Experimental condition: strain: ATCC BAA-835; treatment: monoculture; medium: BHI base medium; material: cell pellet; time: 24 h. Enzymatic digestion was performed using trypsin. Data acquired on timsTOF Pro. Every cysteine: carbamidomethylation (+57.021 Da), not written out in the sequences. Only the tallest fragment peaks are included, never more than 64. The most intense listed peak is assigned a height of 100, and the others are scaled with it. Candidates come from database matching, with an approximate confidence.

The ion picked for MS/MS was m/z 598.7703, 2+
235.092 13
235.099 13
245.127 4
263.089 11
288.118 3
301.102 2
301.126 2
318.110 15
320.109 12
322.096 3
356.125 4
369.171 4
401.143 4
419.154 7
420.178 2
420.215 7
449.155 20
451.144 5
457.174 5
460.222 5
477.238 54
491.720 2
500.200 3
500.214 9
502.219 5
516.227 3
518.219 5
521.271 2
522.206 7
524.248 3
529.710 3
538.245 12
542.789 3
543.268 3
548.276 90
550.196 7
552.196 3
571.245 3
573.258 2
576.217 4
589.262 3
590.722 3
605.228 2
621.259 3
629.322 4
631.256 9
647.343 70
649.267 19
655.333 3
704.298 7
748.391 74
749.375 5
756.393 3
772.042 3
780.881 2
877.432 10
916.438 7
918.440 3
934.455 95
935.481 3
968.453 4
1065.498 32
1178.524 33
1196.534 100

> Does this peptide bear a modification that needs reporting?
No, nothing to report.

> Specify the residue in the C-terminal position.
Arginine (R).

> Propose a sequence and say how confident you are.
MMGETVAGSASR (confident, 99%)

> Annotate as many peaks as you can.
y4: 420.215
y5: 477.238
y6: 548.276
y7: 647.343
y8: 748.391
y9: 877.432
y10: 934.455
y11: 1065.498
b2: 263.089
b3: 320.109
b4: 449.155
b5: 550.196
b6: 649.267
y2-NH3: 245.127
y10-H2O: 916.438
y11-H2O(2+): 524.248
b6-H2O: 631.256
a2: 235.092
a5: 522.206
p: 1196.534
int GET: 288.118
int MGE: 318.110

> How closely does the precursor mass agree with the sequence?
Theory gives m/z 598.7735; the error is then -5.4 ppm.

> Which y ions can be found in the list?
y4, y5, y6, y7, y8, y9, y10 and y11.

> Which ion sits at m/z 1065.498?
That peak, m/z 1065.498, is y11: the last 11 residues (MGETVAGSASR), charge 1+.